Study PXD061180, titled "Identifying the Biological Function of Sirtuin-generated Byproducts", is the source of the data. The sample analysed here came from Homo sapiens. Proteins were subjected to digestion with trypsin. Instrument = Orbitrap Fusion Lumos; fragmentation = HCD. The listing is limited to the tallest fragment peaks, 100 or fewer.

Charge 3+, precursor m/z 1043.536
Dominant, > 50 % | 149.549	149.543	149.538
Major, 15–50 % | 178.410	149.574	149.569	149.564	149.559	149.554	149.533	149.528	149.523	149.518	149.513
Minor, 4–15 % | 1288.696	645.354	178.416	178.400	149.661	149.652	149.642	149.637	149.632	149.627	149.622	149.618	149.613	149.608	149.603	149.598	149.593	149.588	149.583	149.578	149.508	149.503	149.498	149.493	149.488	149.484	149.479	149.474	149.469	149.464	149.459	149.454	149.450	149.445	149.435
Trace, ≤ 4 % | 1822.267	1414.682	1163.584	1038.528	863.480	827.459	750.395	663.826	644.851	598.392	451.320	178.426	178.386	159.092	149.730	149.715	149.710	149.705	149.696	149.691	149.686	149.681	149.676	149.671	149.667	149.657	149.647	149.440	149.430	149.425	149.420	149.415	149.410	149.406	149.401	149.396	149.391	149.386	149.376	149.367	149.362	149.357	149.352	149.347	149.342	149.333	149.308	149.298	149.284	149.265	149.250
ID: (tmtpro)-SETGALGENYSWQIPINHNDFK(tmtpro)
P(correct): 90%
Runners-up: none close
Molecular formula: C128[13C]14H212N32[15N]4O43
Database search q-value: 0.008
Protein: Protein mono-ADP-ribosyltransferase PARP9 (PARP9, Q8IXQ6)
Position in protein: 51-72
Observed mass: 3127.586 Da
Stretches of unproven order: S1-A5, G7-N9, Y10-I14, P15-H18, N19-D20
Annotation:
1288.696 y8
644.851 y8 2+
863.480 b6
750.395 b5
1163.584 b9
159.092 immonium W
598.392 y2
451.320 y1
827.459 y4